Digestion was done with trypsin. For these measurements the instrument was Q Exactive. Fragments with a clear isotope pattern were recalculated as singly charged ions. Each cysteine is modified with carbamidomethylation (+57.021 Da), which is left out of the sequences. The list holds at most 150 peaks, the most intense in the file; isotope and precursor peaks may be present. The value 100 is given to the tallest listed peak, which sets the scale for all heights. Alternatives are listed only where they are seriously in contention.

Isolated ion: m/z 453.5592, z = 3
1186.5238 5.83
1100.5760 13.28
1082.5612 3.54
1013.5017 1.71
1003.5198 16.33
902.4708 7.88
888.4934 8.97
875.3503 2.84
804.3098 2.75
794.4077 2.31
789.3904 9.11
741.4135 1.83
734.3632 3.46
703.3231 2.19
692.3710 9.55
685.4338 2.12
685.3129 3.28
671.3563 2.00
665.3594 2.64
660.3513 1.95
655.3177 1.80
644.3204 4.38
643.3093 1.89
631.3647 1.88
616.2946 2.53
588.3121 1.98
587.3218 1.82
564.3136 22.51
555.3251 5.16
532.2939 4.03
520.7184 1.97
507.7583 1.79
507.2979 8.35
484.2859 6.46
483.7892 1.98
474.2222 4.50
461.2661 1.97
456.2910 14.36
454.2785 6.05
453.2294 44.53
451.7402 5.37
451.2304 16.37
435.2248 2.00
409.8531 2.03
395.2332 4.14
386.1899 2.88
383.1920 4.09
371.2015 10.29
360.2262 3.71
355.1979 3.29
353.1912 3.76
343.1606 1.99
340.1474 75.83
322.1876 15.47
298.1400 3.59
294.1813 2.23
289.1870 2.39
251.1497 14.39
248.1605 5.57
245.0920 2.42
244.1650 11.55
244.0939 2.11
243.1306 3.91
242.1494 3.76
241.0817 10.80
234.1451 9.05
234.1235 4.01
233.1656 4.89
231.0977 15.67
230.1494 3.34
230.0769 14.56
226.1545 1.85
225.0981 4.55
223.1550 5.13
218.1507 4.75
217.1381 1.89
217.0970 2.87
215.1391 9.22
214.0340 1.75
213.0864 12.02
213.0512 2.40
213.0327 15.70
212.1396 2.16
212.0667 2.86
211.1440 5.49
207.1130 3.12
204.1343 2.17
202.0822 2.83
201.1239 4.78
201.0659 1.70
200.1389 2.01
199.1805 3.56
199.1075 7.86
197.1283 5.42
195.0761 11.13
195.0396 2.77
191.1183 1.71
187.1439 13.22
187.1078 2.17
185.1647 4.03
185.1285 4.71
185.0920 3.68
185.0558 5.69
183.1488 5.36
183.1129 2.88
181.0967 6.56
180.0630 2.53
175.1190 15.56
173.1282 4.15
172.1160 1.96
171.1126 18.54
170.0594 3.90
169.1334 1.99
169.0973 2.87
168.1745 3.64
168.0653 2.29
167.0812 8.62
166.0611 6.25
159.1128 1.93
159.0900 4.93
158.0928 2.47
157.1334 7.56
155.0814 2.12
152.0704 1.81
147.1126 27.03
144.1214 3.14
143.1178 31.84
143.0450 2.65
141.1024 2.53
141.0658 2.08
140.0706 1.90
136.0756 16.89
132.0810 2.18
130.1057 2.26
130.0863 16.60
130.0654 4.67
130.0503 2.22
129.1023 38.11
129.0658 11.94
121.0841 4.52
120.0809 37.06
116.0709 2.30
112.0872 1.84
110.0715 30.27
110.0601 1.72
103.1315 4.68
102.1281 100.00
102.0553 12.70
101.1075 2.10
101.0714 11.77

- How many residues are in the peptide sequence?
  11 residues in total.

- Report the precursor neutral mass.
  A neutral mass of 1357.656 Da follows from (m/z − 1.00728) × 3.

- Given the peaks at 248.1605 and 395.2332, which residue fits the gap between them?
  Taking the difference yields 147.0727, in agreement with phenylalanine (F), residue mass 147.0684.

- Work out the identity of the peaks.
  147.11  y1
248.16  y2
395.23  y3
532.29  y4
660.35  y5
789.39  y6
902.47  y7
451.74  y7++
1003.52  y8
1100.58  y9
129.10  y1-H2O
130.09  y1-NH3
230.15  y2-H2O
116.07  y2-NH3++
386.19  y6-H2O++
1082.56  y9-H2O
241.08  b2-H2O
102.06  a1
231.10  a2
101.07  imm. Q
101.11  imm. K
110.07  imm. H
120.08  imm. F
121.08  imm. F M+1

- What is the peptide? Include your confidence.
  EEPTLEQHFTK
Assignment confidence: 0.99